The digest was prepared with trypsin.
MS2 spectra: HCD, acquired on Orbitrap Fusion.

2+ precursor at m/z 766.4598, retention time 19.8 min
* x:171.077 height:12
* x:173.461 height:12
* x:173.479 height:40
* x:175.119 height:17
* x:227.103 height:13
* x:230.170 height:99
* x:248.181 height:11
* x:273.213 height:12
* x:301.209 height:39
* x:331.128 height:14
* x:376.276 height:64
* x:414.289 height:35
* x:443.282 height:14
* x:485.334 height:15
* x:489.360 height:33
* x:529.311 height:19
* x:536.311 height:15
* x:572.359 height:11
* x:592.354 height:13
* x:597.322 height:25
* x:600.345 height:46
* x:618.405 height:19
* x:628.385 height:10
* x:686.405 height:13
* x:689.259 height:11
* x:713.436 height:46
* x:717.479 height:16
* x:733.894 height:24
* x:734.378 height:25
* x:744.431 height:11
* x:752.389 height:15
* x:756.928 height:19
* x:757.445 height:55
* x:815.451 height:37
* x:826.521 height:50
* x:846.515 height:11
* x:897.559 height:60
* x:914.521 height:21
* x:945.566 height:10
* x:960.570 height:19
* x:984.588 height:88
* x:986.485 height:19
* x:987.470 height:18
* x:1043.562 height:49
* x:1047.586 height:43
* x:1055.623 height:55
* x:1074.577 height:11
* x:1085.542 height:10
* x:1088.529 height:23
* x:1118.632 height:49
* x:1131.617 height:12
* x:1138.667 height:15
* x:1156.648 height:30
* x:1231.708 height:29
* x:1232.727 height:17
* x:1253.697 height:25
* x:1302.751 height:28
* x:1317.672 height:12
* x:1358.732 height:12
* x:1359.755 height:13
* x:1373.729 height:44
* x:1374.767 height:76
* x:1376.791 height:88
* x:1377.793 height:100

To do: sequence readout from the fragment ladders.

The precursor's neutral mass is 1530.905 Da, given m/z 766.4598 and charge 2+.

y series | from C-terminus | start H2O + H+ (19.018):
y1 376.276: +357.258 = K(+229.16)
y2 489.360: +113.084 = L/I
y3 618.405: +129.045 = E
y4 717.479: +99.074 = V
y5 846.515: +129.036 = a mass that would fit E
y6 960.570: +114.055 = N
y7 1047.586: +87.016 = S
y8 1118.632: +71.046 = A
y9 1231.708: +113.076 = L/I
Intact peptide (MH+) less the final y ion: 300.20 = A with the terminal +229.16

Reading the b ions from the N-terminus, with a proton (1.007) as the start:
b1 301.209: +300.202 = A with the terminal +229.16
b2 414.289: +113.080 = L/I
b3 485.334: +71.045 = A
b4 572.359: +87.025 = S
b5 686.405: +114.046 = N
b6 815.451: +129.046 = a mass that would fit E
b7 914.521: +99.070 = V
b8 1043.562: +129.041 = E
b9 1156.648: +113.086 = L/I
The whole peptide (MH+ - H2O) lies 357.25 above the last b ion, matching K(+229.16)

From these steps alone: [TMT6plex]-ALASN[129.046 Da]VELK[TMT6plex]. Each L may be isoleucine.

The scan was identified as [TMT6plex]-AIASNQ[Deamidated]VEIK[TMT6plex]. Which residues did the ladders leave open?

Q[Deamidated] weighs 129.043, for the gap of 129.046.
Total: 1530.902 Da calculated, 1530.905 Da from the precursor.

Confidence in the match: 98%
Explained peaks: 230.17 = intact tag | 273.21 = a1 | 301.21 = b1 | 331.13 = SNQ[Deamidated] internal | 376.28 = y1 | 414.29 = b2 | 485.33 = b3 | 489.36 = y2 | 572.36 = b4 | 618.41 = y3 | 686.41 = b5 | 717.48 = y4 | 757.45 = precursor-H2O²⁺ | 815.45 = b6 | 846.52 = y5 | 914.52 = b7 | 960.57 = y6 | 1043.56 = b8 | 1047.59 = y7 | 1118.63 = y8 | 1156.65 = b9 | 1231.71 = y9